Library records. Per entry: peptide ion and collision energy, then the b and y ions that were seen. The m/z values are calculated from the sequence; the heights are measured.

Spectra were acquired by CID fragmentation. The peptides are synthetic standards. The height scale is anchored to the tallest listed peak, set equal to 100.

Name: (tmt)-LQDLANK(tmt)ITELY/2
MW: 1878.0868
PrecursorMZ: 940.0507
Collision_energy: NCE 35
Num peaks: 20
343.254 7 b1
471.313 6 b2
586.340 47 b3
621.385 23 b7++
677.927 28 b8++
699.424 8 b4
704.898 1 y10++
728.450 22 b9++
770.461 11 b5
792.972 100 b10++
849.514 80 b11++
884.504 7 b6
995.597 4 y6
1109.640 8 y7
1180.677 9 y8
1241.762 3 b7
1293.762 34 y9
1354.846 2 b8
1408.788 5 y10
1536.847 5 y11

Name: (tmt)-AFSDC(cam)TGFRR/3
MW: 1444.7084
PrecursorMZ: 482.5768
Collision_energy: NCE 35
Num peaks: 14
175.119 5 y1
301.207 4 b1
318.682 3 y5++
331.220 1 y2
398.698 100 y6++
448.276 6 b2
456.211 12 y7++
478.288 3 y3
499.727 4 y8++
535.308 8 b3
573.261 3 y9++
636.358 17 y5
650.335 64 b4
810.365 2 b5

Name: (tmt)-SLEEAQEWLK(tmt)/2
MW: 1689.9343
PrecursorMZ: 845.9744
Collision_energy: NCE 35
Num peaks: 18
317.202 15 b1
376.276 62 y1
430.286 18 b2
489.360 42 y2
559.329 54 b3
675.439 85 y3
688.371 75 b4
759.409 43 b5
804.482 43 y4
887.467 49 b6
932.540 37 y5
1003.577 72 y6
1016.510 100 b7
1132.620 56 y7
1202.589 50 b8
1261.663 29 y8
1315.673 58 b9
1374.747 21 y9

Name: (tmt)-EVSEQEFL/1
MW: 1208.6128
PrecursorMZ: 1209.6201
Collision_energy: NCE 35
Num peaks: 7
359.213 6 b1
458.281 12 b2
545.313 10 b3
674.356 30 b4
802.414 38 b5
931.457 100 b6
1078.525 84 b7

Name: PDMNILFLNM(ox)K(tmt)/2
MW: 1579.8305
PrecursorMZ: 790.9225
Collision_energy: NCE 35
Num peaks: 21
344.127 12 b3
376.276 15 y1
458.170 19 b4
505.799 2 y6++
523.311 16 y2
562.341 2 y7++
571.254 32 b5
619.362 4 y8++
637.354 61 y3
684.339 28 b6
684.883 13 y9++
742.396 2 y10++
750.438 67 y4
831.407 15 b7
897.507 100 y5
944.491 13 b8
1010.591 82 y6
1058.534 6 b9
1123.675 23 y7
1205.569 4 b10
1237.718 9 y8

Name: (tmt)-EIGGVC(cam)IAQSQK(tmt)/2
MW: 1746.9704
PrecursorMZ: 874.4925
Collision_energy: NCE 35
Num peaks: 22
359.213 96 b1
376.276 55 y1
472.297 55 b2
504.334 25 y2
529.318 32 b3
586.340 48 b4
591.366 100 y3
685.408 66 b5
719.425 48 y4
790.462 95 y5
845.439 45 b6
903.546 23 y6
958.523 38 b7
1029.560 29 b8
1063.577 56 y7
1157.619 26 b9
1162.645 8 y8
1219.667 17 y9
1244.651 8 b10
1276.688 43 y10
1372.709 9 b11
1389.772 16 y11